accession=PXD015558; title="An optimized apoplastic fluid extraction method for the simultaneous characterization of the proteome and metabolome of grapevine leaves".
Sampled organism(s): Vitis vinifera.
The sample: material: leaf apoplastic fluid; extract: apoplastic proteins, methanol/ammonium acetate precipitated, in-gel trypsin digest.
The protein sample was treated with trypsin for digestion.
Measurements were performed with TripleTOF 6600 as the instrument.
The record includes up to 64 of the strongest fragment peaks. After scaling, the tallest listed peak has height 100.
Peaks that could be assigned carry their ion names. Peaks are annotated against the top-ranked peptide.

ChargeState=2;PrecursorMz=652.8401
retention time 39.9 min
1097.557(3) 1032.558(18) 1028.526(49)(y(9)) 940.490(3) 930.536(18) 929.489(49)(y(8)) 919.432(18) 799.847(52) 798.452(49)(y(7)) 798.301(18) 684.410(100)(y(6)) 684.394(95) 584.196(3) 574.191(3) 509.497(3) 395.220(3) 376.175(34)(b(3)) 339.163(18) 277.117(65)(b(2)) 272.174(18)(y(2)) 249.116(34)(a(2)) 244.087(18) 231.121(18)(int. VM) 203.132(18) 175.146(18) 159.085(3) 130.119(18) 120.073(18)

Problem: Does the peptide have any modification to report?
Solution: None to report.

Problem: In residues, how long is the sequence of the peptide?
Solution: 11 residues long.

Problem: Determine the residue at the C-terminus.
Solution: Arginine (R).

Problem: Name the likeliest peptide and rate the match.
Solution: FEVMNPTTIPR
Est. probability: 99%

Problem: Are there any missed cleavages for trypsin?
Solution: Missed sites: 0.

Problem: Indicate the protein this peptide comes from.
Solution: Aldehyde oxidase GLOX (VIT_18s0001g13670, F6GZR4), residues 383 to 393; the same sequence is also encoded elsewhere (other genes: 1).